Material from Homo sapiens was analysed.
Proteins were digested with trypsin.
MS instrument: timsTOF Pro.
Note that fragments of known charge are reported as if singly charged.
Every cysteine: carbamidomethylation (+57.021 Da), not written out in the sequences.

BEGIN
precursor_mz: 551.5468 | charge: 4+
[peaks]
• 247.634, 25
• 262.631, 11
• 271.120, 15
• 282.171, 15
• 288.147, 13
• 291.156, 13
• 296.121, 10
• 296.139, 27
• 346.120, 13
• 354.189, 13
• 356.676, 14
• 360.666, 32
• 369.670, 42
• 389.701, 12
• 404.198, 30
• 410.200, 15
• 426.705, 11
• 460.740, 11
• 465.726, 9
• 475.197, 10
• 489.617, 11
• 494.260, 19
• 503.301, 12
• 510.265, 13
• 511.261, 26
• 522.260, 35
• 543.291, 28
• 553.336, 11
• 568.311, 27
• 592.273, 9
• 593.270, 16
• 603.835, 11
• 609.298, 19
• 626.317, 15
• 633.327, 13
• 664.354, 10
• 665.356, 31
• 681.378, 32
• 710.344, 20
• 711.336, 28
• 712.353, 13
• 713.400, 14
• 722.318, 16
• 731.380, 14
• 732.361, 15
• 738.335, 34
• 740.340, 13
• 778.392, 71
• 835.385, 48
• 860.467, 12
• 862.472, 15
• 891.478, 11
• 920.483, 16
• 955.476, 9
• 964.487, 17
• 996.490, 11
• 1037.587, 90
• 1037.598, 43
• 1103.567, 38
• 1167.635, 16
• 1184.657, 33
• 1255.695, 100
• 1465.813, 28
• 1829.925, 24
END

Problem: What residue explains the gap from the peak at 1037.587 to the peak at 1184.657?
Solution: The peaks are 147.070 apart, matching phenylalanine (F) with residue mass 147.068.

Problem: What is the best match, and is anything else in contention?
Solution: MRPHSEPLAFPARPGGAGNIK
Posterior probability: 0.99
Alternative assignments: none close

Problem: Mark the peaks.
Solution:
1255.695: y13
1037.587: y11
835.385: b7
369.670: b6(2+)
522.260: b4
738.335: b6
1184.657: y12
360.666: b6-H2O(2+)
1465.813: y15
296.139: b5-H2O(2+)
1829.925: b18
710.344: a6
609.298: b5
1167.635: y12-NH3
271.120: b2-NH3
713.400: y8
510.265: b9(2+)
288.147: b2
592.273: b5-NH3
465.726: b8-H2O(2+)

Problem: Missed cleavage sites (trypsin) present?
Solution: None were missed.

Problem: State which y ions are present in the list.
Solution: y8, y11, y12, y13 and y15.